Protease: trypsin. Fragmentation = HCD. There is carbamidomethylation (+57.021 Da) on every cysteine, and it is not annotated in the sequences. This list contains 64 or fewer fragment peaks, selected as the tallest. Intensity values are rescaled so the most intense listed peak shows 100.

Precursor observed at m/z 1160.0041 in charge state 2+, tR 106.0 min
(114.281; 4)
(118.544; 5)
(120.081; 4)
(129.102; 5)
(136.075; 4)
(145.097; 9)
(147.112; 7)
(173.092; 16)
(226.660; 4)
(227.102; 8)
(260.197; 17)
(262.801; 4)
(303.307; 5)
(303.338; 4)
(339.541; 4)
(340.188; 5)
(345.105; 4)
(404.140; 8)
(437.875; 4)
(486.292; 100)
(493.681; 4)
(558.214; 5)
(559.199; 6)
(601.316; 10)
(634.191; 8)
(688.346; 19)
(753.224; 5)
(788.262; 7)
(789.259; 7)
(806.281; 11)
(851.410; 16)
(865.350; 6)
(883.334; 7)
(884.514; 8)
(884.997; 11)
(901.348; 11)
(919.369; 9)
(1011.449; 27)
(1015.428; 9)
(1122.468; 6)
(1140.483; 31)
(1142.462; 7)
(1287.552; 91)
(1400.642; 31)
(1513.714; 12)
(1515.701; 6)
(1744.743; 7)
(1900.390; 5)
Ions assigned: y1 147.112, y2 260.197, y4 486.292, y5 601.316, y6 688.346, y7 851.410, y8 1011.449, y9 1140.483, y10 1287.552, y11 1400.642, y12 1513.714, b2 173.092, b8 806.281, b9 919.369, y1-H2O 129.102, y9-H2O 1122.468, b6-H2O 558.214, b6-NH3 559.199, b8-H2O 788.262, b8-NH3 789.259, b9-H2O 901.348, b10-NH3 1015.428, a2 145.097, PE internal 227.102, PEL internal 340.188, NDD internal 345.105, SSND internal 404.140, imm. F 120.081, imm. Y 136.075
Suggested sequence: TASSNDDDLIFECYSDPELK
Conf.: 0.99
Modifications: only the fixed ones
Theoretical neutral mass: 2317.9896 Da
Intensity explained: 82%
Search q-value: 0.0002
Order not shown by the fragments: T1-A2, S3-D8, P17-E18